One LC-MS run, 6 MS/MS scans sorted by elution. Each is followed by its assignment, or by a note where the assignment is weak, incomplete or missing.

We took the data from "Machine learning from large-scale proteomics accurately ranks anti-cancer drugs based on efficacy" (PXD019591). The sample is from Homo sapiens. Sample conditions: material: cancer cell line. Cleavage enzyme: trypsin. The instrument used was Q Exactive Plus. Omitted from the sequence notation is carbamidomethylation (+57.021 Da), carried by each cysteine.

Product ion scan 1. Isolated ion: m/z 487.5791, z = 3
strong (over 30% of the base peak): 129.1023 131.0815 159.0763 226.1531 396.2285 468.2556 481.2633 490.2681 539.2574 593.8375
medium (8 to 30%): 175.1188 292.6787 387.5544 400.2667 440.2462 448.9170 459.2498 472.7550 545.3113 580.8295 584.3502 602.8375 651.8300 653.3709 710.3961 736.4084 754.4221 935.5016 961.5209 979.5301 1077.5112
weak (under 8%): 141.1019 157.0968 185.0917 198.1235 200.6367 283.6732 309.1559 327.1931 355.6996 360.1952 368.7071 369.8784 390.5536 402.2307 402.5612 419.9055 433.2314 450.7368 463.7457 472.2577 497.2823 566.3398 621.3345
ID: SAPKPQTS(ph)PSPKR
Estimated confidence: 95%
What each peak is: 131.0815: a2+; 159.0763: b2+; 175.1188: y1+; 200.6367: y3++; 283.6732: y5-H2O++; 292.6787: y5++; 327.1931: y6-H3PO4++; 400.2667: y3+; 490.2681: y9-H3PO4++; 539.2574: y9++; 566.3398: y5-H2O+; 584.3502: y5+; 602.8375: y11-H3PO4++; 651.8300: y11++; 653.3709: y6-H3PO4+; 754.4221: y7-H3PO4+; 979.5301: y9-H3PO4+; 1077.5112: y9+

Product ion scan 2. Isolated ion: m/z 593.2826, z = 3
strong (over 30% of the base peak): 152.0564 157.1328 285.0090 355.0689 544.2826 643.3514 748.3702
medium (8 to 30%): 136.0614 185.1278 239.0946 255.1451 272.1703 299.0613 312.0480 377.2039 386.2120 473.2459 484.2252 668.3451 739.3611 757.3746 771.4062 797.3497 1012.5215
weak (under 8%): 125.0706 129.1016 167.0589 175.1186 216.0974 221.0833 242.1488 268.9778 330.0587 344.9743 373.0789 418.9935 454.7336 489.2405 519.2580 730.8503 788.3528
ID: ALGSRNS(ph)PGSQVASNPR
Estimated confidence: 95%
Other contenders: ALGS(ph)RNSPGSQVASNPR [5%]
These differ only in where the modification sits.
What each peak is (first sequence): 157.1328: a2+; 175.1186: y1+; 185.1278: b2+; 216.0974: int. SQ; 242.1488: b3+; 255.1451: y2-NH3+; 272.1703: y2+; 377.2039: y7-H2O++; 386.2120: y3+; 473.2459: y4+; 519.2580: b11-H3PO4++; 544.2826: y5+; 643.3514: y6+; 668.3451: b7-H3PO4+; 748.3702: y15-H3PO4++; 771.4062: y7+; 788.3528: y15-H2O++; 797.3497: y15++; 1012.5215: y10+

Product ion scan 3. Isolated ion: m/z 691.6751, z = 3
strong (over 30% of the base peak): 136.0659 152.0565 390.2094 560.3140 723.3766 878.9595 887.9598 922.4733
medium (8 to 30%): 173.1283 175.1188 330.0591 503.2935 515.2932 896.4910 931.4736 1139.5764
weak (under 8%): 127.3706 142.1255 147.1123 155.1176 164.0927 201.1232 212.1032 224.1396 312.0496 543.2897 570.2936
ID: LSSARPGGLGSS(ph)SLYGLGASR
Estimated confidence: 40%
Other contenders: LSSARPGGLGS(ph)SSLYGLGASR [35%]; LSSARPGGLGSSS(ph)LYGLGASR [25%]
These differ only in where the modification sits.
What each peak is (first sequence): 173.1283: a2+; 175.1188: y1+; 201.1232: b2+; 212.1032: int. PGG; 390.2094: y4+; 503.2935: y5+; 515.2932: b5+; 543.2897: y6-NH3+; 560.3140: y6+; 570.2936: b13-H3PO4++; 723.3766: y7+; 887.9598: y19-H3PO4++; 896.4910: b10+; 931.4736: y20-H3PO4++; 1139.5764: b13-H3PO4+

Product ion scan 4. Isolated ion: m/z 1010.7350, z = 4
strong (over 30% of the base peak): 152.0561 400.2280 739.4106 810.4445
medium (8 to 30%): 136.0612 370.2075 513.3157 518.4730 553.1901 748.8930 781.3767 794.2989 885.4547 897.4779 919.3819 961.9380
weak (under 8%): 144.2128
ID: T(ph)GPSGQSLAPPPPPYRQPPGVPN(deam)GPSSPTNESAPELPQR
Estimated confidence: 20%
Other contenders: TGPSGQSLAPPPPPYRQPPGVPNGPSS(ph)PTNESAPELPQR picked at isotope +1 [10%]; TGPSGQS(ph)LAPPPPPYRQPPGVPNGPSSPTNESAPELPQR picked at isotope +1 [10%]; TGPS(ph)GQSLAPPPPPYRQPPGVPNGPSSPTNESAPELPQR picked at isotope +1 [10%]; anything else [50%]
What each peak is (first sequence): 370.2075: y6++; 400.2280: y3+; 513.3157: y4+; 739.4106: y6+; 781.3767: b9-H3PO4+; 810.4445: y7+; 897.4779: y8+

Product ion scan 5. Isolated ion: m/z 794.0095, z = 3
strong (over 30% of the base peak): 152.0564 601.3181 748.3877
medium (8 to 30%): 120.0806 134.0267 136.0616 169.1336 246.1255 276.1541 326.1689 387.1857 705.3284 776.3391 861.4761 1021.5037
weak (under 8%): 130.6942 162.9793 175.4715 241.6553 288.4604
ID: GS(ph)CN(deam)LSRVDSTTCLFPVEEK
Estimated confidence: 50%
Other contenders: GSCNLS(ph)RVDSTTCLFPVEEK picked at isotope +1 [10%]; GSCNLSRVDS(ph)TTCLFPVEEK picked at isotope +1 [10%]; GS(ph)CNLSRVDSTTCLFPVEEK picked at isotope +1 [10%]; anything else [20%]
What each peak is (first sequence): 120.0806: Imm-F; 276.1541: y2+; 326.1689: int. PVE; 387.1857: y3-H2O+; 601.3181: y5+; 748.3877: y6+; 861.4761: y7+; 1021.5037: y8+

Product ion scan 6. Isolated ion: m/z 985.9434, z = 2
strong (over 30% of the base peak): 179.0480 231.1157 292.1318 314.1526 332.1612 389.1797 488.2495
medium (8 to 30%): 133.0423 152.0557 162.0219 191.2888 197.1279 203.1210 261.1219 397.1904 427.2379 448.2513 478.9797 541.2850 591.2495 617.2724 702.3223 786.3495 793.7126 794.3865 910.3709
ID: VMTIPYQPMPASS(ph)PVIC
Estimated confidence: 70%
Other contenders: VMTIPYQPMPAS(ph)SPVIC [15%]
These differ only in where the modification sits.
What each peak is (first sequence): 133.0423: Imm-C(cam); 179.0480: y1+; 197.1279: int. PV; 203.1210: a2+; 231.1157: b2+; 261.1219: int. PY; 292.1318: y2+; 314.1526: b3-H2O+; 332.1612: b3+; 389.1797: int. PYQ; 397.1904: int. PMPA; 427.2379: b4-H2O+; 488.2495: y4+; 617.2724: int. PYQPM; 910.3709: y8+